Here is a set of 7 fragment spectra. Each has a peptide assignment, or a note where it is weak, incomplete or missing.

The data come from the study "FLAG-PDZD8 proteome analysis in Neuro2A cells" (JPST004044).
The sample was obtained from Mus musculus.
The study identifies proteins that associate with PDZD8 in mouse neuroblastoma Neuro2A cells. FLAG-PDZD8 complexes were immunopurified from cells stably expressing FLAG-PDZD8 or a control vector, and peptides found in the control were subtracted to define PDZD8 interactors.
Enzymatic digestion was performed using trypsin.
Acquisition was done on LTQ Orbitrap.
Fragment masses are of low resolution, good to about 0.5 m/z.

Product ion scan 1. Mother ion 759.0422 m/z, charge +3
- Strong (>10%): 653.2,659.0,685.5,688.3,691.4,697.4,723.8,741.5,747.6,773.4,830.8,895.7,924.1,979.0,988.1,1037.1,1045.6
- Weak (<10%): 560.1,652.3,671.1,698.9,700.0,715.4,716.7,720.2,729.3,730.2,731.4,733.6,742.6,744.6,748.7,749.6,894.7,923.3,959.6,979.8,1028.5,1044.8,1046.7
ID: SVDQGEDVAAGK[+57.0215]QSSAKQEGVK - 15%; or SVDQGEDVAAGKQSSAK[+57.0215]QEGVK - 5%; or SVDQGED[+57.0215]VAAGKQSSAKQEGVK - 5%; or other - 75%
Same sequence; the site is what is uncertain.
Ions assigned for the first candidate: 697.4 (y20^3+), 723.8 (y14^2+), 830.8 (y16^2+), 688.3 (y6 or y13^2+), 741.5 (y7-H2O), 773.4 (y15^2+), 731.4 (b7)

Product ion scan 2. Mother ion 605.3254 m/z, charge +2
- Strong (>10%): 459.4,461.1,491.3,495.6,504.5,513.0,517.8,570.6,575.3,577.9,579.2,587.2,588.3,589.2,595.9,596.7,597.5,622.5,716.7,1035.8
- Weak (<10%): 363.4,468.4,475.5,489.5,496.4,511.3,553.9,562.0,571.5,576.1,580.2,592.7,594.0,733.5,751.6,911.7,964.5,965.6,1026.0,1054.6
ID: GKNH[+57.0215]KENVAR - 65%; or other - 35%
Ions assigned: 596.7 (precursor-H2O^2+), 513.0 (y8^2+), 588.3 (y5), 459.4 (y4), 622.5 (b5), 716.7 (y6), 1035.8 (b9), 733.5 (b6-H2O), 964.5 (b8), 751.6 (b6)

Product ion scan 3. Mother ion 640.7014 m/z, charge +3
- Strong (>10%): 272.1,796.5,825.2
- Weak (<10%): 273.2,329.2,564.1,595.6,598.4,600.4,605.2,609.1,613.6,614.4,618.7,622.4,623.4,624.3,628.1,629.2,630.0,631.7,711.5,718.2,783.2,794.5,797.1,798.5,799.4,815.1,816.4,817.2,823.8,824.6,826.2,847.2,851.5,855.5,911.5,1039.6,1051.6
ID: NIKLEPVPLK[+57.0215]GSSLDPR - 35%; or NIKLEPVPLKGSSLD[+57.0215]PR - 30%; or other - 35%
Same sequence; the site is what is uncertain.
Ions assigned for the first candidate: 825.2 (b15^2+), 272.1 (y2), 613.6 (y11^2+), 794.5 (b7), 783.2 (y14^2+)

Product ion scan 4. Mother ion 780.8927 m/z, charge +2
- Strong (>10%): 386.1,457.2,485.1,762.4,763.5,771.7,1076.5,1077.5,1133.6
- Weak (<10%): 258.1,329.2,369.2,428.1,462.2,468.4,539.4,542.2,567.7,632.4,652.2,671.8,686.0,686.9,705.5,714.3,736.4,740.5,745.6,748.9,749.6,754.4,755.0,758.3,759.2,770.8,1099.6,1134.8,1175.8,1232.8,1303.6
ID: [+57.0215]-AEAGVPAEFGIWTR - 30%; or AE[+57.0215]AGVPAEFGIWTR - 10%; or other - 60%
Same sequence; the site is what is uncertain.
Ions assigned for the first candidate: 1076.5 (y9), 1077.5 (y9 isotope), 762.4 (y6-NH3), 485.1 (b5), 771.7 (precursor-H2O^2+), 386.1 (b4), 457.2 (a5), 462.2 (y3), 632.4 (y5), 754.4 (a8), 1232.8 (y11), 1099.6 (b11), 1303.6 (y12), 329.2 (b3), 369.2 (b4-NH3)

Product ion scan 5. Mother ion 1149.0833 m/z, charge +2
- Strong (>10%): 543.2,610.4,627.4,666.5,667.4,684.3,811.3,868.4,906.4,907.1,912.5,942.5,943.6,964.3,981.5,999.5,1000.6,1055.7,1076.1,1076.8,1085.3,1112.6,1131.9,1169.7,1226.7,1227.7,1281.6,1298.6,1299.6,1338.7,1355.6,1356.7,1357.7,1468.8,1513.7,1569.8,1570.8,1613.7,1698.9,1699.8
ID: unknown

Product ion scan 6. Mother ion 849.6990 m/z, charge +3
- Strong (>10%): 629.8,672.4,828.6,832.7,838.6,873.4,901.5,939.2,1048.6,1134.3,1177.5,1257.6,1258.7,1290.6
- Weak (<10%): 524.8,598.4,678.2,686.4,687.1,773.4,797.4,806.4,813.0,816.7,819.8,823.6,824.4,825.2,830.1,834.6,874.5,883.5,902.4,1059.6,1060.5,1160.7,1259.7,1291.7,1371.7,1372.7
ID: [+57.0215]-HSFQDTQFQNPTWC[+57.0215]DYC[+57.0215]KK - 60%; or H[+57.0215]SFQDTQFQNPTWC[+57.0215]DYC[+57.0215]KK - 25%; or other - 15%
Same sequence; the site is what is uncertain.
Ions assigned for the first candidate: 1177.5 (y18^2+), 629.8 (y9^2+), 1257.6 (y9), 901.5 (b7), 1258.7 (y9 isotope), 1290.6 (b10), 1048.6 (b8), 672.4 (b5), 873.4 (y6), 1059.6 (y7), 902.4 (b7 isotope), 598.4 (y4), 1291.7 (b10 isotope), 883.5 (b7-H2O), 1371.7 (y10), 1060.5 (y7 isotope), 874.5 (y6 isotope), 1372.7 (y10 isotope), 686.4 (y10^2+), 524.8 (b8^2+), 1160.7 (y8), 773.4 (b6)

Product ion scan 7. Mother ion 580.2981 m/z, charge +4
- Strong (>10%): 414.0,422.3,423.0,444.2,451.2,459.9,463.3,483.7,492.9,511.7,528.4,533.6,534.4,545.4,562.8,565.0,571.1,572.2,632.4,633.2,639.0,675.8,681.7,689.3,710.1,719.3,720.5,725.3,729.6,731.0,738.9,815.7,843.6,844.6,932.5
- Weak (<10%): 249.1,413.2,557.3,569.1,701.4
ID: YLKEGEPDHH[+57.0215]IVPNVEKEK - 30%; or YLKEGEPDH[+57.0215]HIVPNVEKEK - 25%; or [+57.0215]-YLKEGEPDHHIVPNVEKEK - 10%; or other - 35%
Same sequence; the site is what is uncertain.
Ions assigned for the first candidate: 422.3 (b10^3+ or y7^2+), 681.7 (y17^3+), 463.3 (y11^3+), 843.6 (y7), 492.9 (b12^3+), 528.4 (y9^2+), 533.6 (y4), 632.4 (y5 or b10^2+), 844.6 (y7 isotope), 729.6 (b12-H2O^2+ or y6-NH3), 459.9 (b11^3+), 639.0 (y16^3+), 932.5 (b8), 249.1 (a2)